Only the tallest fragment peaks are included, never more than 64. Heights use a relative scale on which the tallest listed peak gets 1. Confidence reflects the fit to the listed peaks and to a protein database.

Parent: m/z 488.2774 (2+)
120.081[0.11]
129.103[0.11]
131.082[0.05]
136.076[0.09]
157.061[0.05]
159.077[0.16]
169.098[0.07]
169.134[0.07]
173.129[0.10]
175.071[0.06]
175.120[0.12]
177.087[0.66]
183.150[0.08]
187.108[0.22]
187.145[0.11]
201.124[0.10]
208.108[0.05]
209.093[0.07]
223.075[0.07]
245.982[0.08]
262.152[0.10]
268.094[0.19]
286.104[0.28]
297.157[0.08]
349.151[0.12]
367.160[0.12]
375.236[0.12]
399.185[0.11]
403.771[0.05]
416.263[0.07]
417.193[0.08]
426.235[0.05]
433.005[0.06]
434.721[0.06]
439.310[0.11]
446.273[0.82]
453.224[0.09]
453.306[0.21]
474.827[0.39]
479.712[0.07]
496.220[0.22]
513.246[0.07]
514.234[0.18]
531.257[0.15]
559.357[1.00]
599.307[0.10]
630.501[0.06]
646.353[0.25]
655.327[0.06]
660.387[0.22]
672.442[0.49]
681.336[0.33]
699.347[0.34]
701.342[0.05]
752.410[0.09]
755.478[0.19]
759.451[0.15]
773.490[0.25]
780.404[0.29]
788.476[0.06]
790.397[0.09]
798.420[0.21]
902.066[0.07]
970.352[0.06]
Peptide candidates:
1. DSTLLAISR - 0.99
Mods: none
Formula: C41H74N12O15
Calculated monoisotopic mass: 974.5397 Da
Mass error: +0.6 ppm
Cleavages seen: 7 of 8
Protein match: F-box/LRR-repeat protein 12 (FBXL12, Q9NXK8)
Organism: Homo sapiens
Observed mass: 974.540 Da
Fragment matches:
175.120  y1
262.152  y2
375.236  y3
446.273  y4
559.357  y5
672.442  y6
773.490  y7
755.478  y7-H2O
286.104  b3-H2O
399.185  b4-H2O
175.071  a2

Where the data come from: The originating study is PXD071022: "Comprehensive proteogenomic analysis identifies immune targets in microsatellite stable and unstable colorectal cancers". Taxon: Homo sapiens. Enzyme: none (no digestion step). MS instrument: Orbitrap Ascend.